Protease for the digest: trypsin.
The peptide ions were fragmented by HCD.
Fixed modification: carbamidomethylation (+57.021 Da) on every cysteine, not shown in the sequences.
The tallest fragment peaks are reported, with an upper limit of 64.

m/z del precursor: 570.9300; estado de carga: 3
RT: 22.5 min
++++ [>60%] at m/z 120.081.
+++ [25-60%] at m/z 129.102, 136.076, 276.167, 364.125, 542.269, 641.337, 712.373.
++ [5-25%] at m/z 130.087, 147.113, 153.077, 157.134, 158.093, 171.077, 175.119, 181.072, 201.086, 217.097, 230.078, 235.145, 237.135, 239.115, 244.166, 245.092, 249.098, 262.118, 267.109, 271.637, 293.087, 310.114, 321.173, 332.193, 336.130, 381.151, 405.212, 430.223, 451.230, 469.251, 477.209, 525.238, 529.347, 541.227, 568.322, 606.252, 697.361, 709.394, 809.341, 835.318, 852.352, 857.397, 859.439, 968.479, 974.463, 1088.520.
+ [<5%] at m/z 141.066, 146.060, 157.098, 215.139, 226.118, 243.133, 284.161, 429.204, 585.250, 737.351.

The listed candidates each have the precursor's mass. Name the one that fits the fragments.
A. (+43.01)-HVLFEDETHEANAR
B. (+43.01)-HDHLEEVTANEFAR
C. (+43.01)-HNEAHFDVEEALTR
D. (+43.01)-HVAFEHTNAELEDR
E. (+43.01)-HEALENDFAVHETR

E, which is (+43.01)-HEALENDFAVHETR. Totals of matched b and y ions: 2 for A, 2 for B, 3 for C, 2 for D and 16 for E.

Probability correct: 99%
Marked peaks: 120.081 is immonium F, 153.077 is a1, 158.093 is y1-NH3, 175.119 is y1, 181.072 is b1, 201.086 is internal-EA, 215.139 is internal-LE-CO, 230.078 is internal-ND, 237.135 is internal-VH, 239.115 is internal-HE-CO, 243.133 is internal-LE, 249.098 is internal-HE-H2O, 267.109 is internal-HE, 271.637 is y4++, 276.167 is y2, 310.114 is b2, 321.173 is y5++, 381.151 is b3, 405.212 is y3, 430.223 is y7++, 525.238 is y4-NH3, 542.269 is y4, 641.337 is y5, 712.373 is y6, 835.318 is b7-NH3, 852.352 is b7, 859.439 is y7, 974.463 is y8, 1088.520 is y9